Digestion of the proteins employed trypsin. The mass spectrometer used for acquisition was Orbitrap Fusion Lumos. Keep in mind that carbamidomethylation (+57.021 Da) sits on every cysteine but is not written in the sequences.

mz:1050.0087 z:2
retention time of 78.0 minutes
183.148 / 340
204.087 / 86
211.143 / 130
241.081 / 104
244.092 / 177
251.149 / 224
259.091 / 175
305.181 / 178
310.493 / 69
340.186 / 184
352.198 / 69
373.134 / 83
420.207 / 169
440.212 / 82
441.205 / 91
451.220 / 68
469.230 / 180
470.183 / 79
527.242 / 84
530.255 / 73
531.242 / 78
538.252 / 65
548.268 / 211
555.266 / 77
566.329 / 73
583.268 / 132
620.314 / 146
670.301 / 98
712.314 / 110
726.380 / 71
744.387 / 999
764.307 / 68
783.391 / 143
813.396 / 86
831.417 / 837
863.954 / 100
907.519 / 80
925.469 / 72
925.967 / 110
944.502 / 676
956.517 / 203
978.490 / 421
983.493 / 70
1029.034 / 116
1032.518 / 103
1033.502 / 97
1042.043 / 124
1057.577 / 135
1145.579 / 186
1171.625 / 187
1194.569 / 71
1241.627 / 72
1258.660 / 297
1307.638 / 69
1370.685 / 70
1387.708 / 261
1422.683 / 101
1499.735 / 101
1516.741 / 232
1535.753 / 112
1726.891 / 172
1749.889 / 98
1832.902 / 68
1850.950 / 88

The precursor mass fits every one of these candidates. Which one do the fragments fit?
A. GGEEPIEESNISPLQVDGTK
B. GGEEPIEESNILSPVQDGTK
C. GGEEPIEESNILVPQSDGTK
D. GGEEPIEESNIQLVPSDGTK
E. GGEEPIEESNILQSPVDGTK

Answer: B

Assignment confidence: 99%
Ions assigned: 305.18 [y3], 420.21 [y4], 548.27 [y5], 744.39 [y7], 831.42 [y8], 944.50 [y9], 1057.58 [y10], 1171.63 [y11], 1258.66 [y12], 1387.71 [y13], 1516.74 [y14], 1726.89 [y16], 863.95 [y16++], 244.09 [b3], 373.13 [b4], 470.18 [b5], 583.27 [b6], 712.31 [b7], 530.26 [y5-H2O], 531.24 [y5-NH3], 726.38 [y7-H2O], 813.40 [y8-H2O], 1241.63 [y12-NH3], 1370.69 [y13-NH3], 1499.74 [y14-NH3], 183.15 [int(PI-CO)], 211.14 [int(PI)], 241.08 [int(EE-H2O)], 259.09 [int(EE)], 340.19 [int(EPI)], 440.21 [int(PVQD)], 469.23 [int(EEPI)], 670.30 [int(PIEESN)]